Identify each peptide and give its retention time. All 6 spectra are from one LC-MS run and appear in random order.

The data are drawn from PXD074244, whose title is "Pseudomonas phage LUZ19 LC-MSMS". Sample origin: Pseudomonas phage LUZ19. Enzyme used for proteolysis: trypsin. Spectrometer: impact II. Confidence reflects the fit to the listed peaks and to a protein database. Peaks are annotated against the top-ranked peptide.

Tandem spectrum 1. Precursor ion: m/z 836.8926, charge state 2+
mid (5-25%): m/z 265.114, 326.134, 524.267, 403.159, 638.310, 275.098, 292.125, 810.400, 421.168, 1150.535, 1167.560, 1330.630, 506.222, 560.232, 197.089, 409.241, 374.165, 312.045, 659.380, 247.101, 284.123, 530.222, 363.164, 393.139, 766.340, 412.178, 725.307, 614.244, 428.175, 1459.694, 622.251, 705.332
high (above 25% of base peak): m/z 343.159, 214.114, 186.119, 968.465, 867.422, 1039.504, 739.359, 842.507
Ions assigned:
343.159 → b3
968.465 → y9
867.422 → y8
1039.504 → y10
739.359 → y6
326.134 → b3-NH3
524.267 → y4
403.159 → int(EYQ-H2O)
638.310 → y5
810.400 → y7
421.168 → int(EYQ)
1150.535 → y11-NH3
1167.560 → y11
1330.630 → y12
506.222 → b4
197.089 → b2-NH3
409.241 → y3
363.164 → int(YQA)
393.139 → int(NDY)
1459.694 → y13
705.332 → b6
ID: NVEYQATGATNDYVK (99%)
Retention time: 41.9 min

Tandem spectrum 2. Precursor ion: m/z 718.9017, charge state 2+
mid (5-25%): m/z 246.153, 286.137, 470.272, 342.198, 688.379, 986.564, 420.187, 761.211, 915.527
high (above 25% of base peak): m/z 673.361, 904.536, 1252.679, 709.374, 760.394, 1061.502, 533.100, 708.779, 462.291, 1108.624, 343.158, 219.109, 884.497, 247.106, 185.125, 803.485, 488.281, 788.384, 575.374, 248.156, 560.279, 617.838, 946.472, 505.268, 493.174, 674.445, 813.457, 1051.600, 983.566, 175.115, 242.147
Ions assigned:
904.536 → y8
1252.679 → y12
462.291 → y4
1108.624 → y10
803.485 → y7
575.374 → y5
248.156 → y2
617.838 → y12-H2O 2+
674.445 → y6
1051.600 → y9
242.147 → b3
ID: ALGSGFTEVITITK (99%)
Retention time: 61.7 min

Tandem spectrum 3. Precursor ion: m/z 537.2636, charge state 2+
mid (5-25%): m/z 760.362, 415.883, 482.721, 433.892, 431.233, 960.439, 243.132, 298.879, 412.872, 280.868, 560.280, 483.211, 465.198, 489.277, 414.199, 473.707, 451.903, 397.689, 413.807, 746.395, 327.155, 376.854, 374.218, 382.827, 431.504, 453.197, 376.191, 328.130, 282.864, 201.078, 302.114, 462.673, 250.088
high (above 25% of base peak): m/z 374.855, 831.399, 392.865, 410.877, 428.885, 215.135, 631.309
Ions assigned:
831.399 → y7
631.309 → y5
760.362 → y6
431.233 → y3
960.439 → y8
243.132 → b2
560.280 → y4
ID: LEAEAEQQR (99%)
Retention time: 25.4 min

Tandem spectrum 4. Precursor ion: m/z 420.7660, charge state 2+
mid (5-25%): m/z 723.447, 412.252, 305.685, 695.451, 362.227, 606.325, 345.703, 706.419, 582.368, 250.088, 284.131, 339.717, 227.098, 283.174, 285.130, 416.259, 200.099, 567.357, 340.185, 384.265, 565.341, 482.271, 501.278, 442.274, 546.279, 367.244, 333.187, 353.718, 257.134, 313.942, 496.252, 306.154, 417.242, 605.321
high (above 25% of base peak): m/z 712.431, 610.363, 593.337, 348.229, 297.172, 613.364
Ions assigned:
712.431 → y6
610.363 → b5
593.337 → b5-NH3
297.172 → b5-NH3 2+
613.364 → y5
723.447 → b6
412.252 → prec-NH3 2+
305.685 → b5 2+
695.451 → a6
362.227 → b6 2+
706.419 → b6-NH3
582.368 → a5
340.185 → int(PEL)
482.271 → int(VRPE)
367.244 → b3-NH3
353.718 → b6-NH3 2+
ID: KVRPELV (99%)
Retention time: 33.1 min

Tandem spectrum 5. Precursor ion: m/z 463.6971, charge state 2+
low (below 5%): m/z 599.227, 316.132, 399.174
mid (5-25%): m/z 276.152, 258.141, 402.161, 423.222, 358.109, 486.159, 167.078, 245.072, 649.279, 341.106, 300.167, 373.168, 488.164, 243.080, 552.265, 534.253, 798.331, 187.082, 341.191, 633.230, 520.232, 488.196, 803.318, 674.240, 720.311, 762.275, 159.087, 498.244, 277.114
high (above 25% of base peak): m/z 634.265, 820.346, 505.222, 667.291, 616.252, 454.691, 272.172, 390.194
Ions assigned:
667.291 → y5
454.691 → prec-H2O 2+
276.152 → y2
258.141 → y2-H2O
423.222 → y3
358.109 → b3-NH3
486.159 → b4-H2O
649.279 → y5-H2O
243.080 → b2-NH3
552.265 → y4
534.253 → y4-H2O
798.331 → y6
633.230 → b5-H2O
762.275 → b6-H2O
ID: QMDEFEK (99%)
Retention time: 33.4 min

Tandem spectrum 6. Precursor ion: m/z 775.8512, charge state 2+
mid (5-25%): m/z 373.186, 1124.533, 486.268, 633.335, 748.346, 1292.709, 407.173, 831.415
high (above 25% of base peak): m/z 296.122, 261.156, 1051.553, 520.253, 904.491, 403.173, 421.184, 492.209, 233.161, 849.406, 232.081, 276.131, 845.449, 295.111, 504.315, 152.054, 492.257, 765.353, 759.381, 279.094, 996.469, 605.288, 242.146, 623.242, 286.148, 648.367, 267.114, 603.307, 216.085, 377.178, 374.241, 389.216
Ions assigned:
296.122 → y2
520.253 → b4
403.173 → b3-H2O
421.184 → b3
492.209 → int(DTFQ)
849.406 → b7
492.257 → a4
279.094 → y2-NH3
996.469 → b8
377.178 → int(TFQ)
373.186 → int(SWV)
1124.533 → b9
486.268 → int(SWVL)
633.335 → b5
407.173 → int(FQM)
ID: FSWVLDTFQMYN (99%)
Retention time: 84.3 min